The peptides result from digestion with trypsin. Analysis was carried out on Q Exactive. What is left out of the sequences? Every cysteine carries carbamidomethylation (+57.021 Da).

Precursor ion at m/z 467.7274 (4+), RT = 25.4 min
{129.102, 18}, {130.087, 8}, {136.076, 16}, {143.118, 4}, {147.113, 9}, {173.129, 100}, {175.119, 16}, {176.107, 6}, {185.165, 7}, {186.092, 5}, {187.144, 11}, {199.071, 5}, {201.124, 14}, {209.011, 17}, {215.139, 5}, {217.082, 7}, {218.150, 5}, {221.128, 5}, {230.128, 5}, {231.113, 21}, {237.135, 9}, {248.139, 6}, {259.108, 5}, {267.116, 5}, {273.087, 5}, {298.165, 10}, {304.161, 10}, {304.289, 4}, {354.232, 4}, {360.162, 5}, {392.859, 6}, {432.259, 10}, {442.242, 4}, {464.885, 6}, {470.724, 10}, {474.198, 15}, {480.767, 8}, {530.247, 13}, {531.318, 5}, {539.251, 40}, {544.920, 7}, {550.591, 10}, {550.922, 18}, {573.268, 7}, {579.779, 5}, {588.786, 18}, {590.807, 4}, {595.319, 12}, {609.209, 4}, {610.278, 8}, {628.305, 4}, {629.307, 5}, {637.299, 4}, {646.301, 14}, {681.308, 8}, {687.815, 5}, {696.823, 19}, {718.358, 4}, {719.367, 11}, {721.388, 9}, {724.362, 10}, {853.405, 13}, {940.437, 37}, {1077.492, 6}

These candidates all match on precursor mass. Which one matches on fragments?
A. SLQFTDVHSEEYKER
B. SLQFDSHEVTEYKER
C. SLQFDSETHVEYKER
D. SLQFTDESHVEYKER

SLQFTDVHSEEYKER, choice A. b and y ions matched: 17 for A, 10 for B, 10 for C and 13 for D.

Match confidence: very strong
Interpreted peaks: imm. Y (136.076), a(2) (173.129), y(1) (175.119), int(TD-H2O) (199.071), b(2) (201.124), int(TD) (217.082), int(VH) (237.135), y(4)^2+ (298.165), y(2) (304.161), y(9)^3+ (392.859), y(3) (432.259), y(11)^3+ (464.885), y(7)^2+ (470.724), y(8)-H2O^2+ (530.247), y(8)^2+ (539.251), y(9)-H2O^2+ (579.779), y(9)^2+ (588.786), y(4) (595.319), y(10)^2+ (646.301), y(11)-H2O^2+ (687.815), y(11)^2+ (696.823), y(5) (724.362), y(6) (853.405), y(7) (940.437), y(8) (1077.492)